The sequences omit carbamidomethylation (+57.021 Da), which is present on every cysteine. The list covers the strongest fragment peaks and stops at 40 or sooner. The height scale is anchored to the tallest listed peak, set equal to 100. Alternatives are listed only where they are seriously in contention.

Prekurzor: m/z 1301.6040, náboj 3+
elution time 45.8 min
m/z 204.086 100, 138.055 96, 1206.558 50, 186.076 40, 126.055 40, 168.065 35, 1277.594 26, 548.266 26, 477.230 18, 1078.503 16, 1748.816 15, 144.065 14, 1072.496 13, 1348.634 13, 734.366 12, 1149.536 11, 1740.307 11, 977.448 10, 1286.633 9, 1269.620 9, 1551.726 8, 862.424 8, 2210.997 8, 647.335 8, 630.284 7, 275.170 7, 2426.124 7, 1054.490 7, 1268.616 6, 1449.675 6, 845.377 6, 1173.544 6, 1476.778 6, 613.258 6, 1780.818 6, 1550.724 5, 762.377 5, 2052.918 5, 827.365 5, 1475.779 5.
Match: GNSAASAASQQVTLSAGSQTETTAAGATDQSVASDGAK plus O-linked sugar of composition HexNAc2 (+406.159 Da), site not determined
Probability: 90%
Marked peaks:
* 138.06 = oxonium HexNAc fragment
* 144.07 = oxonium HexNAc fragment
* 168.07 = oxonium HexNAc-2H2O
* 186.08 = oxonium HexNAc-H2O
* 204.09 = oxonium HexNAc
* 275.17 = y3
* 477.23 = y5
* 548.27 = y6
* 613.26 = b8-NH3
* 630.28 = b8
* 647.34 = y7
* 734.37 = y8
* 827.37 = b10-H2O
* 845.38 = b10
* 862.42 = y9
* 977.45 = y10
* 1054.49 = b12-H2O
* 1072.50 = b12
* 1078.50 = y11
* 1149.54 = y12
* 1173.54 = b13
* 1206.56 = y13
* 1268.62 = b14-H2O
* 1269.62 = b14-H2O isotope
* 1277.59 = y14
* 1286.63 = b14
* 1348.63 = y15
* 1449.68 = y16
* 1550.72 = y17
* 1551.73 = y17 isotope
* 1748.82 = Y0 2+
* 1780.82 = y19
* 2052.92 = y22
* 2211.00 = y24

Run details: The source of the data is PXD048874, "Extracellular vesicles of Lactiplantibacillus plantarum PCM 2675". Recorded for this sample: organism: Lactiplantibacillus plantarum; strain: PCM 2675; material: extracellular vesicles; medium: MRS agar. The enzyme used for digestion was trypsin. For these measurements the instrument was Q Exactive HF.